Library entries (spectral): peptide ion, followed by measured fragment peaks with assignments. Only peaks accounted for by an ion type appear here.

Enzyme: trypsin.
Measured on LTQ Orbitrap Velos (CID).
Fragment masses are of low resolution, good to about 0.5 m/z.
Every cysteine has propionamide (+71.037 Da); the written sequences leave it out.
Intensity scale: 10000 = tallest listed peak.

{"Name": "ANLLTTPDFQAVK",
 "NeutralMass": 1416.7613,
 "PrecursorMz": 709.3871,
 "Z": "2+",
 "mass_to_charge": [412.26,513.36,596.41,614.36,690.27,700.49,804.47,805.48,905.54,906.56,1006.55,1119.64,1271.70],
 "I": [1094,1089,1948,1666,702,5849,10000,835,5788,717,9791,2543,987],
 "assignment": ["b4","b5","b6-H2O","b6","y6-NH3","precursor-H2O(2+)","y7","y7+i","y8","y8+i","y9","y10","b12"]}
P(correct): 99%

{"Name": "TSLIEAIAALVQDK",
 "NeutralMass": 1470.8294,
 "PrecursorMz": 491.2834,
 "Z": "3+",
 "mass_to_charge": [262.08,337.23,364.66,372.61,390.21,400.28,415.28,429.28,435.76,541.92,585.85,602.34,603.38,615.45,616.41,642.57,673.40,674.44,728.41,729.48,744.44,745.39,781.46,799.44,800.47,870.48,871.59,983.48],
 "I": [4506,2094,2350,7637,5475,9814,850,2327,10000,4145,955,8115,985,3447,903,2408,7244,1119,5417,1269,4400,1411,1007,3948,761,8603,1820,1355],
 "assignment": ["y2","y6(2+)","b7(2+)","y7(2+)","y3","b8(2+)","b4","y8(2+)","b9(2+)","b11(2+)","y11(2+)","y5","y5+i","b6","b6+i","y12(2+)","y6","y6+i","b7","b7+i","y7","y7+i","b8-H2O","b8","b8+i","b9","b9+i","b10"]}
P(correct): 99%